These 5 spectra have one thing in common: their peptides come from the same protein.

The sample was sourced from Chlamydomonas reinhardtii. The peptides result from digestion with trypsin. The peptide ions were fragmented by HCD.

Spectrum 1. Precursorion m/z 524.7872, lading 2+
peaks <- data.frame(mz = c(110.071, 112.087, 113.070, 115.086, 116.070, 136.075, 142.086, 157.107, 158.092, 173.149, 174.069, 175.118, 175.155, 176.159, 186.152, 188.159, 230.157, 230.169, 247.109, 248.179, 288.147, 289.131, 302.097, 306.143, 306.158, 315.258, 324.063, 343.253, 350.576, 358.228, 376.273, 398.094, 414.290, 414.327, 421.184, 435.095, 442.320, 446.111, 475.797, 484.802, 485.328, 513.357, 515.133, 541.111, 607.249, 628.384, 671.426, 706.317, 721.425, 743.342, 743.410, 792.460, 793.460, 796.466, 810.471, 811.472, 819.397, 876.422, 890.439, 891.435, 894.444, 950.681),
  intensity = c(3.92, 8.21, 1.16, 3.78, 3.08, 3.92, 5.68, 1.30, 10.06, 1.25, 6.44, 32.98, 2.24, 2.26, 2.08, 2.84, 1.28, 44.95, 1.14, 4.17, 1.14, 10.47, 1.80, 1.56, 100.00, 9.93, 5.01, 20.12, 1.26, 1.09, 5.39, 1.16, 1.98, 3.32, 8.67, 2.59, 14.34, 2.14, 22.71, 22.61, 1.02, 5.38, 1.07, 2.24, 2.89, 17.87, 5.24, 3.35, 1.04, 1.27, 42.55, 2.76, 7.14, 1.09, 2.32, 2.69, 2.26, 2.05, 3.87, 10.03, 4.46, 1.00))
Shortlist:
* (+229.16)-LVADDMR, 99%
Peak assignments: 306.16: y_2, 230.17: tag ion, 743.41: b_5, 175.12: y_1, 343.25: b_1, 628.38: b_4, 442.32: b_2, 289.13: y_2-NH3, 158.09: y_1-NH3, 315.26: a_1, 421.18: y_3, 112.09: imm(R-NH3), 513.36: b_3, 706.32: y_6, 414.33: a_2, 607.25: y_5, 302.10: internal ADD, 157.11: y_1-H2O, 288.15: y_2-H2O

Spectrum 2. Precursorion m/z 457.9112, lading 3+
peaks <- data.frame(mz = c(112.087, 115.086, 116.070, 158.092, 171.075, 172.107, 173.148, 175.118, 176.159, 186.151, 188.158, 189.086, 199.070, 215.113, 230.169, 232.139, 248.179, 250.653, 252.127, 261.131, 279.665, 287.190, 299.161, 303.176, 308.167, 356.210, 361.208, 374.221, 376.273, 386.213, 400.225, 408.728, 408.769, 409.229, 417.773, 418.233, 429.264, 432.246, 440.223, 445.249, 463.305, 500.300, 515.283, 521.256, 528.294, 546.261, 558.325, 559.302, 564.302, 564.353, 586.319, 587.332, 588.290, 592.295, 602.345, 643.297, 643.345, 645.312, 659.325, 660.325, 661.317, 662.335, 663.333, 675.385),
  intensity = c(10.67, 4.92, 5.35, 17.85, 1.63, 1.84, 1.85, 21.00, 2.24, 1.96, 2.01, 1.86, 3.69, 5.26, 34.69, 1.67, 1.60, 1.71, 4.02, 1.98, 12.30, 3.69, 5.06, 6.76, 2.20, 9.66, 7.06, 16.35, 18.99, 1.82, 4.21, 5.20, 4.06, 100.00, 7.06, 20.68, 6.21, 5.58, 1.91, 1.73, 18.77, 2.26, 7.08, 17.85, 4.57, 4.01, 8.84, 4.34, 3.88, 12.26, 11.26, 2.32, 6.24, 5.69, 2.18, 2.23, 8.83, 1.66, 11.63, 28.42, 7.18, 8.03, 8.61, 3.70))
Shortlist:
* (+229.16)-GSM(+15.99)ASETSK(+229.16), 99%
Peak assignments: 230.17: tag ion, 376.27: y_1, 463.31: y_2, 521.26: b_3, 374.22: b_2, 564.35: y_3, 356.21: b_2-H2O, 661.32: b_5-H2O, 592.30: b_4, 528.29: b_4-CH4SO, 564.30: a_4, 675.39: y_4-H2O, 287.19: b_1

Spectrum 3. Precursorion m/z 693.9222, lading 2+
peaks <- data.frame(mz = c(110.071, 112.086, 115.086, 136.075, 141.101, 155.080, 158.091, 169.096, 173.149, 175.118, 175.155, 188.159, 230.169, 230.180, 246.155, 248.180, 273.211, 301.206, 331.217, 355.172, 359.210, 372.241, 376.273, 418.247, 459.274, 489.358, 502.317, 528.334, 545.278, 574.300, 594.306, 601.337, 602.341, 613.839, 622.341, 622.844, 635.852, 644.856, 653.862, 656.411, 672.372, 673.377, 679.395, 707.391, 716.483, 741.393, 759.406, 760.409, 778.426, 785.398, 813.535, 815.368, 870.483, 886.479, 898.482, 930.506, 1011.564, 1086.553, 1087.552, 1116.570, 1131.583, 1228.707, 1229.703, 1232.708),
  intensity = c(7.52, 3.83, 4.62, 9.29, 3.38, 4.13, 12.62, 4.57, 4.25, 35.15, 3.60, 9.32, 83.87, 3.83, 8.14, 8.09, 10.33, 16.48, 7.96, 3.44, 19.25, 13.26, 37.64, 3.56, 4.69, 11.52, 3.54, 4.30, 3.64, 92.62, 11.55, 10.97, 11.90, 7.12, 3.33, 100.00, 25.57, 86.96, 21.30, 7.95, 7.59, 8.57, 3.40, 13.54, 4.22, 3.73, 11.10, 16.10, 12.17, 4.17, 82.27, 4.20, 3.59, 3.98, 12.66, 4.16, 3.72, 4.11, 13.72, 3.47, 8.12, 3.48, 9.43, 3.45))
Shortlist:
* (+229.16)-AASDPGGLLK(+229.16), 99%
Peak assignments: 574.30: b_4, 230.17: tag ion, 813.54: y_6, 376.27: y_1, 301.21: b_1, 372.24: b_2, 898.48: b_8, 489.36: y_2, 273.21: a_1, 459.27: b_3, 716.48: y_5, 785.40: b_7, 1011.56: b_9, 870.48: a_8

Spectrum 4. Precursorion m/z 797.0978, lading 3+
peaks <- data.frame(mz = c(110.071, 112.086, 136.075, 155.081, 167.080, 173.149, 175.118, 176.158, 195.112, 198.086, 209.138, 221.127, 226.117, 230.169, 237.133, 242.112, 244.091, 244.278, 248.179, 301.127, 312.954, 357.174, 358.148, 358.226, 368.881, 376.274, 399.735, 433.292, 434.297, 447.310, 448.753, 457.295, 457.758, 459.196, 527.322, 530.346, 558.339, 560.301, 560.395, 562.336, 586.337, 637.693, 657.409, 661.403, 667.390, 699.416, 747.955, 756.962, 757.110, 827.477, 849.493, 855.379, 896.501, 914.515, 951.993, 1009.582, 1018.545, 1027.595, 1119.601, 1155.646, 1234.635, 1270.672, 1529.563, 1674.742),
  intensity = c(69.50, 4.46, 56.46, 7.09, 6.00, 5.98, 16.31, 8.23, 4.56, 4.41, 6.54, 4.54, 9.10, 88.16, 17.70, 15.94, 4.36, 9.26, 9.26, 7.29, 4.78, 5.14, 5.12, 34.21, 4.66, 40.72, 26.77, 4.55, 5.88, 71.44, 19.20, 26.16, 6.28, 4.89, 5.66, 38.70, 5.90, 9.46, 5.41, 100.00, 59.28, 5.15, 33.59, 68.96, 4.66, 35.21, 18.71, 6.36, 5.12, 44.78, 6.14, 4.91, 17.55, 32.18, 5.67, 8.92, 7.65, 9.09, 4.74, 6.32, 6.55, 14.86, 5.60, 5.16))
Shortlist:
* (+229.16)-QVELQSLQDTGYHVDAK(+229.16), 99%
Peak assignments: 562.34: y_3, 230.17: tag ion, 447.31: y_2, 110.07: imm(H), 661.40: y_4, 586.34: b_3, 136.08: imm(Y), 827.48: b_5, 376.27: y_1, 699.42: b_4, 358.23: b_1, 914.52: b_6, 399.74: y_5++, 457.30: b_2, 237.13: internal HV, 896.50: b_6-H2O, 1270.67: b_9, 560.30: y_8++, 1027.60: b_7, 1009.58: b_7-H2O, 1018.55: y_7, 301.13: internal YH, 209.14: internal HV-CO, 1155.65: b_8, 558.34: a_3, 357.17: internal LQD, 358.15: internal GYH, 459.20: internal TGYH, 1119.60: y_8, 244.09: internal QD

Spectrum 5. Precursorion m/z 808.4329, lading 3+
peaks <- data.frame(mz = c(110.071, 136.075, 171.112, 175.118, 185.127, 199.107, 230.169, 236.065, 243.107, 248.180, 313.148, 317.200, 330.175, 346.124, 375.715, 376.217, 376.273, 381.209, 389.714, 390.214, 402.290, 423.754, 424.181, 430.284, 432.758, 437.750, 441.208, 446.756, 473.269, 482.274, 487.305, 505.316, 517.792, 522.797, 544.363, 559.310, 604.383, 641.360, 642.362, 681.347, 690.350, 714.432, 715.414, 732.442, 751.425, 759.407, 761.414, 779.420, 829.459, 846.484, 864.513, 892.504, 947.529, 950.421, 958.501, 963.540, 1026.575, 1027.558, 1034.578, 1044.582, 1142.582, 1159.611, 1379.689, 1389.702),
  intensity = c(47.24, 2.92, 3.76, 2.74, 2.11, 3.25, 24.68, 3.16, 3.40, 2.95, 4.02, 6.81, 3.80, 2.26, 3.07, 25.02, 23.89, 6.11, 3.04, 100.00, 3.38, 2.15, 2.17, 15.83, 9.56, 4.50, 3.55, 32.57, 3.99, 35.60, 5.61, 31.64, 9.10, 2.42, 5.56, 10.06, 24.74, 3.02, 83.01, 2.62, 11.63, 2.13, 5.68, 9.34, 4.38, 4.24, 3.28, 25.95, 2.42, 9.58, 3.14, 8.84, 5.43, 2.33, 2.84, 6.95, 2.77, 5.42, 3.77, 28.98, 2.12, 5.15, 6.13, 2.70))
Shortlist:
* (+229.16)-SLPDHLAATEDPTNQVEK(+229.16), 99%
Peak assignments: 390.21: b_5++, 642.36: b_4, 110.07: imm(H), 482.27: b_7++, 446.76: b_6++, 505.32: y_2, 1044.58: y_7, 779.42: b_5, 604.38: y_3, 230.17: tag ion, 376.27: y_1, 430.28: b_2, 690.35: b_11++, 559.31: b_9-H2O++, 846.48: y_5, 732.44: y_4, 517.79: b_8++, 892.50: b_6, 963.54: b_7, 317.20: b_1, 1379.69: b_11, 381.21: b_5-H2O++, 715.41: y_4-NH3, 487.31: y_2-H2O, 947.53: y_6, 1027.56: y_7-NH3, 1159.61: y_8, 437.75: b_6-H2O++, 751.43: a_5, 313.15: internal PTN, 473.27: b_7-H2O++, 1034.58: b_8, 171.11: internal PT-CO, 441.21: internal PTNQ, 243.11: internal NQ, 402.29: a_2, 761.41: b_5-H2O, 199.11: internal PT, 864.51: a_6, 1026.58: y_7-H2O, 1389.70: y_10, 681.35: b_11-H2O++, 522.80: y_7++, 829.46: y_5-NH3, 346.12: internal TED, 714.43: y_4-H2O, 1142.58: y_8-NH3, 185.13: internal LA

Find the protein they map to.
Fungal lipase-type domain-containing protein (CHLRE_09g390615v5, A0A2K3DE56).

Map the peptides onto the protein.
SLPDHLAATEDPTNQVEK (53-70), QVELQSLQDTGYHVDAK (117-133), LVADDMR (357-363), AASDPGGLLK (386-395), GSMASETSK (444-452).

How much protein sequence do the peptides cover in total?
The covered part amounts to 61 of 483 residues (13%).